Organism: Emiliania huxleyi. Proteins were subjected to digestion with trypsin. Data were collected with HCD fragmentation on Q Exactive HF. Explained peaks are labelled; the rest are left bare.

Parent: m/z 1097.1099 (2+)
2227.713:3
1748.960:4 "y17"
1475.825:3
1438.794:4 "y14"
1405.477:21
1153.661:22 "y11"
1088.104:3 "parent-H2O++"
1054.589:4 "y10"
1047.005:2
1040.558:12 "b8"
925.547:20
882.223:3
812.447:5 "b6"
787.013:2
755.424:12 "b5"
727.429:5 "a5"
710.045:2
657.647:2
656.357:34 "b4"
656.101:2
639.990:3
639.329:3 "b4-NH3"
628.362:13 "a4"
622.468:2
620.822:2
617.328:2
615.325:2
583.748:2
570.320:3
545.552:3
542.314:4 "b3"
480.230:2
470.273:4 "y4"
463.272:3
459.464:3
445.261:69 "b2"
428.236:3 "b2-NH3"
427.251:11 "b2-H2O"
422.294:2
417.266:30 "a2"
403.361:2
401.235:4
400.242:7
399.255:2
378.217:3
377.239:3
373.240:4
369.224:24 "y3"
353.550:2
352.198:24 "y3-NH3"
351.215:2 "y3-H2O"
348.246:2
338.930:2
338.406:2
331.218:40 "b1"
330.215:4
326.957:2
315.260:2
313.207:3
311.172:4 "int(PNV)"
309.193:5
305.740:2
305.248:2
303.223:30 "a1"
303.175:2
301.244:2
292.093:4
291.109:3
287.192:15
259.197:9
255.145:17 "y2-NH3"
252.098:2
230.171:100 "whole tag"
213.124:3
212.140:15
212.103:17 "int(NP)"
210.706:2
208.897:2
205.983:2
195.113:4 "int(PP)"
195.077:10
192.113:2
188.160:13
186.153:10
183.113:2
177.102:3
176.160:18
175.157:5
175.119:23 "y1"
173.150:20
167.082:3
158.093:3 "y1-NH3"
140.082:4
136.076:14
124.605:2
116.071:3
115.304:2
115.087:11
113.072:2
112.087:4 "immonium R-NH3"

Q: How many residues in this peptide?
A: Residues: 19.

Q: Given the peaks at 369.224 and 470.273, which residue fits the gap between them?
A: The observed gap, 101.049, agrees with the residue mass of threonine (T), 101.048.

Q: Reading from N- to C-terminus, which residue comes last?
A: Arginine (R)

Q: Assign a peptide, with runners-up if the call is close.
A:
1) (tmt)-TNPNVGLDVEALSLATPPR (prob. 99%)

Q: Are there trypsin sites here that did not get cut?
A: There are none.

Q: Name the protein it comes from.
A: Photosystem II extrinsic protein V (psbV, Q4G368), residues 75 to 93.

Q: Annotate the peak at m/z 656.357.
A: m/z 656.357 is b4: the first 4 residues (TNPN), charge 1+.